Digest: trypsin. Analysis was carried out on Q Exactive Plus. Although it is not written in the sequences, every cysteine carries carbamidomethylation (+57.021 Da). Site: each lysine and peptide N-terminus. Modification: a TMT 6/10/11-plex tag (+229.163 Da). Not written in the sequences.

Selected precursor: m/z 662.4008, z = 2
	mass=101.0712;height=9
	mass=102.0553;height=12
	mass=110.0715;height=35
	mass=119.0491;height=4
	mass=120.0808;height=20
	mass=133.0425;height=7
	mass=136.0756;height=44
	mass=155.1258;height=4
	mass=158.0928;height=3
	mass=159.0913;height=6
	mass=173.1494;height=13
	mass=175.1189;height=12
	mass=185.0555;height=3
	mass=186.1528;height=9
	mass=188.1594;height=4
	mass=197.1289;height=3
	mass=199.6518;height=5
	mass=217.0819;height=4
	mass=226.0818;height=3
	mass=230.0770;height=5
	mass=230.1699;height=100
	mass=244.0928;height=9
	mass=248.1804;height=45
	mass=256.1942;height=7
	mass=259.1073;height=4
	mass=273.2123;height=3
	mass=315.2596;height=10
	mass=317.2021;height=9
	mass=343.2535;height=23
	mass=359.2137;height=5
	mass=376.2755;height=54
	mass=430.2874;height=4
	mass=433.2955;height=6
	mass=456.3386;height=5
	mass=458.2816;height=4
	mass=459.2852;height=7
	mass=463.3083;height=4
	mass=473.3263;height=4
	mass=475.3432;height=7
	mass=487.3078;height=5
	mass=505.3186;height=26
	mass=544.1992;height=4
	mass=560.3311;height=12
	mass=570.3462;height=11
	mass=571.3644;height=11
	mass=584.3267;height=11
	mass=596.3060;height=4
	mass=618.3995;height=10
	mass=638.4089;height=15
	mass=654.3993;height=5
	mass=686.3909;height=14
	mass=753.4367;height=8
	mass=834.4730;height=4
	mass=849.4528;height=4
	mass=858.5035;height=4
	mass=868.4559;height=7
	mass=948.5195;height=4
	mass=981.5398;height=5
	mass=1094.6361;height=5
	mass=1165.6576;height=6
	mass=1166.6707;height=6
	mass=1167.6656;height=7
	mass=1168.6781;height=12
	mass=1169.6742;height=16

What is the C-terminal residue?
K, lysine.

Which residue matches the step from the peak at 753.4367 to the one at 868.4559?
The interval measures 115.0192 and matches asparagine (N) with deamidation, residue mass 115.0269.

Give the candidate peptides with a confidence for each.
{"LIN[Deamidated]DYVK": "99%"}

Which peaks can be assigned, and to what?
| m/z | ion |
|---|---|
| 136.0756 | imm. Y |
| 230.1699 | intact tag |
| 315.2596 | a1 |
| 343.2535 | b1 |
| 376.2755 | y1 |
| 456.3386 | b2 |
| 475.3432 | y2 |
| 571.3644 | b3 |
| 638.4089 | y3 |
| 686.3909 | b4 |
| 753.4367 | y4 |
| 849.4528 | b5 |
| 868.4559 | y5 |
| 948.5195 | b6 |
| 981.5398 | y6 |

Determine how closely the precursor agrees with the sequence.
The calculated m/z is 662.3999, so the error is +1.4 ppm.

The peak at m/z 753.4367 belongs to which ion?
You are looking at y4 at m/z 753.4367, which corresponds to the last 4 residues (DYVK), charge 1+.

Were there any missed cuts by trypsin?
Missed sites: 0.